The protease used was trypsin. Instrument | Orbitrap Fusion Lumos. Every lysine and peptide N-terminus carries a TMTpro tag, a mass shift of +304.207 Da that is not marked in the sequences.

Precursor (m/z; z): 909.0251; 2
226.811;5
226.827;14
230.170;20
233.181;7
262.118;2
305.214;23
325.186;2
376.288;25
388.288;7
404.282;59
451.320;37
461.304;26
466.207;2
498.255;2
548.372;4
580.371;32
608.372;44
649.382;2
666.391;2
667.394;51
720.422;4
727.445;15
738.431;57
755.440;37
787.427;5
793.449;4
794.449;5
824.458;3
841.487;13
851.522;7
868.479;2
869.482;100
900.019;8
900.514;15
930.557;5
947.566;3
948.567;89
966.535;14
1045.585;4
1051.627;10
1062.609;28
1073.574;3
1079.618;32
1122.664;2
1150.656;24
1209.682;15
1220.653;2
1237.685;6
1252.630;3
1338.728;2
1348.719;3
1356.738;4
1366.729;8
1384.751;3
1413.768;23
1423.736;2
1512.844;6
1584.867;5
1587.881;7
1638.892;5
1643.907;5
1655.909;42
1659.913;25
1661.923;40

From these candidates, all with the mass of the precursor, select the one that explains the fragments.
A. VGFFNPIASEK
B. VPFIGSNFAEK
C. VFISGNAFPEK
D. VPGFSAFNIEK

Option: A; peptide: VGFFNPIASEK.

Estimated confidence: confident, 99%
Marked peaks: 869.482 b5 | 948.567 y6 | 404.282 b1 | 738.431 y4 | 667.394 y3 | 608.372 b3 | 451.320 y1 | 755.440 b4 | 1079.618 b7 | 1062.609 y7 | 461.304 b2 | 376.288 a1 | 1150.656 b8 | 1413.768 y10 | 305.214 whole tag | 727.445 a4 | 1209.682 y8 | 900.514 parent-NH3²⁺ | 966.535 b6 | 841.487 a5 | 1051.627 a7 | 900.019 parent-H2O²⁺ | 1366.729 b10 | 851.522 y5 | 1237.685 b9 | 930.557 y6-H2O | 720.422 y4-H2O | 1356.738 y9 | 1045.585 y7-NH3 | 1348.719 b10-H2O | 498.255 int PIASE | 649.382 y3-H2O | 1338.728 y9-H2O | 1220.653 b9-NH3 | 325.186 int NPI | 466.207 int GFFN | 1122.664 a8 | 262.118 int FN